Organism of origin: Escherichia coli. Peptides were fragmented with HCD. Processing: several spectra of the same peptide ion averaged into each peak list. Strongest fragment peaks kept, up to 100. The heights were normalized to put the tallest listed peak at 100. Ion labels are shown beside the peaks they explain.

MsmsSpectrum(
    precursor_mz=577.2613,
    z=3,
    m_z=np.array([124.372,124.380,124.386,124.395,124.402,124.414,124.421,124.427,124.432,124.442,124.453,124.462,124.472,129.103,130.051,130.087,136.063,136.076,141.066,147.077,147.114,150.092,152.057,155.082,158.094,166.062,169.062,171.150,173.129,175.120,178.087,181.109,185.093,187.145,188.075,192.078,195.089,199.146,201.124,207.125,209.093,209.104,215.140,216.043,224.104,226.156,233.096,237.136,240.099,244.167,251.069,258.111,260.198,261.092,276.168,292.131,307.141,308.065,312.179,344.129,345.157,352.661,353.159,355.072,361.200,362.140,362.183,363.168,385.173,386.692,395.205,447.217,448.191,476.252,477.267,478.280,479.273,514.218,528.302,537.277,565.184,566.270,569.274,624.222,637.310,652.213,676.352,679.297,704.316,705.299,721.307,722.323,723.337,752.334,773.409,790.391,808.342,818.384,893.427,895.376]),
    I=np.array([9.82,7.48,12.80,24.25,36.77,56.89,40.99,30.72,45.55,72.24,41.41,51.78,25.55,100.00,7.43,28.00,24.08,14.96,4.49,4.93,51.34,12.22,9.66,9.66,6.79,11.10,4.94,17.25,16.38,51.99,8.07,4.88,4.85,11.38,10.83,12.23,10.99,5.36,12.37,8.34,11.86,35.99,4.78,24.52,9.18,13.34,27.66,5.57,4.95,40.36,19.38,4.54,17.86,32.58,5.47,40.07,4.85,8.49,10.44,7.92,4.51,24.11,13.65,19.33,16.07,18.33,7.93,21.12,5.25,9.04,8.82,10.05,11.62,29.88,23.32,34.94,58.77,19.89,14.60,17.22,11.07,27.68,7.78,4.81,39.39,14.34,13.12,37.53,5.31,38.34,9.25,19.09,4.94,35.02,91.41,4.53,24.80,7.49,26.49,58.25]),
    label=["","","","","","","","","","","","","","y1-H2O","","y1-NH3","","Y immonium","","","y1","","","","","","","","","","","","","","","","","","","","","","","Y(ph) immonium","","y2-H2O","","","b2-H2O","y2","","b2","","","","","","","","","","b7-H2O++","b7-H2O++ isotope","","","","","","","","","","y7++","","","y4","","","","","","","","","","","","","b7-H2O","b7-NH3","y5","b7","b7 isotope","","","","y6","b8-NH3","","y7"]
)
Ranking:
* QEVHGNGLSSY[Phospho]PHPK [0.99]
Chemical formula: C72H109N22O26P
Theoretical neutral mass: 1728.7621 Da
Explained intensity: 25%
Source protein: Pyruvate dehydrogenase E1 component (aceE, P0AFG8)
Location: 168-182
Organism: Escherichia coli